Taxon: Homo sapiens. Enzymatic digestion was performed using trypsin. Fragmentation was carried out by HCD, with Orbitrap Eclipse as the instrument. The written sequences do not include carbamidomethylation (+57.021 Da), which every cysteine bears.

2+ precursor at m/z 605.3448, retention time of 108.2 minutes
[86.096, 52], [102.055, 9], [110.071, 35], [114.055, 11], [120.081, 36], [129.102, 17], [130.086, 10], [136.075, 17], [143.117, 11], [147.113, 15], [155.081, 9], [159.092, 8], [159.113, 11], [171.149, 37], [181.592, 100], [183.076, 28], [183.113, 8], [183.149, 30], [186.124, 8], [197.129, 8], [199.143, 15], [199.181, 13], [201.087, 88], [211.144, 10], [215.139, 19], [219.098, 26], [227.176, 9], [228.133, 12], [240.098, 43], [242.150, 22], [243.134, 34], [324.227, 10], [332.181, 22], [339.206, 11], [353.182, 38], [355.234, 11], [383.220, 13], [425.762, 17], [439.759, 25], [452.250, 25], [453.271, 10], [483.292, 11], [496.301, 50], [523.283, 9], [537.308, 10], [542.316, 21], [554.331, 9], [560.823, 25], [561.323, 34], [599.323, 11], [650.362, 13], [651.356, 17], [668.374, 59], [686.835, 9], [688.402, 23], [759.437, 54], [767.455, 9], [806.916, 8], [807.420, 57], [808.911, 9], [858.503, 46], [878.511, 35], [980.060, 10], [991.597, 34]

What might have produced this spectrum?
QLLQANPILEA
Confidence: 0.99

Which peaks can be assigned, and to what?
immonium L/I at 86.096 | immonium E at 102.055 | y(2)-H2O at 201.087 | y(2) at 219.098 | b(2) at 242.150 | int. PIL at 324.227 | y(3) at 332.181 | b(3) at 355.234 | int. PILE at 453.271 | b(4) at 483.292 | b(5)-NH3 at 537.308 | y(5) at 542.316 | b(5) at 554.331 | b(6)-H2O at 650.362 | b(6) at 668.374 | b(8) at 878.511 | b(9) at 991.597

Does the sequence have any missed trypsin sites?
Missed cleavages: none.

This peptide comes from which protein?
Myosin-11 (MYH11, P35749), residues 217 to 227; the same sequence is also encoded elsewhere (other genes: 3).